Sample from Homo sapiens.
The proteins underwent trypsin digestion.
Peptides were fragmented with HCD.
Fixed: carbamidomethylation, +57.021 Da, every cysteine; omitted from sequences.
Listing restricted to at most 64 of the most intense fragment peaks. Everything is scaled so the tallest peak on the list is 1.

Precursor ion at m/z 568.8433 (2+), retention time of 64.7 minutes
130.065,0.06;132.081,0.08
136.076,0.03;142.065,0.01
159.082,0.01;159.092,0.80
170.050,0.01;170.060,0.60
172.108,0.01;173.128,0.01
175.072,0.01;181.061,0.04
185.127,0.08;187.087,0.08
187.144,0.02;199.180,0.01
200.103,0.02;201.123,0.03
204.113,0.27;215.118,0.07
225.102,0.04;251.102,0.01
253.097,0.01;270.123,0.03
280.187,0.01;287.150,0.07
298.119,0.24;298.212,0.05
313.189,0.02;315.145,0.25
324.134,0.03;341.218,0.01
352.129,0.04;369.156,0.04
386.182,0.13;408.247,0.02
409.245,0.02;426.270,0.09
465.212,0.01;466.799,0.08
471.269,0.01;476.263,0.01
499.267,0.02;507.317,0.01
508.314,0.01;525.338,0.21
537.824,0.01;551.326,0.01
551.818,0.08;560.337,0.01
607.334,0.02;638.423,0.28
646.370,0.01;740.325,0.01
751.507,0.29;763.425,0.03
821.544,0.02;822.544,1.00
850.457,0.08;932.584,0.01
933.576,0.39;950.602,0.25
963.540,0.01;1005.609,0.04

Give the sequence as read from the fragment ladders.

Precursor m/z 568.8433 at 2+ works out to 1135.672 Da neutral mass.

y ions in order from the C-terminus, measured from water plus a proton (19.018):
y1 185.127: +166.109 = R(+10.01)
y2 298.212: +113.085 = L/I
y3 426.270: +128.058 = Q
y4 525.338: +99.068 = V
y5 638.423: +113.085 = L/I
y6 751.507: +113.084 = L/I
y7 822.544: +71.037 = A
y8 950.602: +128.058 = Q
Taking the last y ion from MH+ leaves 186.08 = W

In the b series, reading runs from the N-terminus and begins at a proton (1.007):
b2 315.145: +314.138 = possibly Q + W
b3 386.182: +71.037 = A
b4 499.267: +113.085 = L/I

WQALLVQIR[Label:13C(6)15N(4)], calculated mass 1135.674 Da, is the peptide that was matched. Note that the steps do not separate L from I.

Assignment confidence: firm
Marked peaks:
- imm W, 159.09
- internal-QA-CO, 172.11
- y1, 185.13
- internal-QA, 200.10
- a2, 287.15
- b2-NH3, 298.12
- y2, 298.21
- internal-QAL, 313.19
- b2, 315.15
- internal-LVQ, 341.22
- b3-NH3, 369.16
- b3, 386.18
- y3-NH3, 409.25
- y3, 426.27
- a4, 471.27
- b4, 499.27
- y4-NH3, 508.31
- y4, 525.34
- p-NH3(2+), 560.34
- y5, 638.42
- y6, 751.51
- y7, 822.54
- y8-NH3, 933.58
- y8, 950.60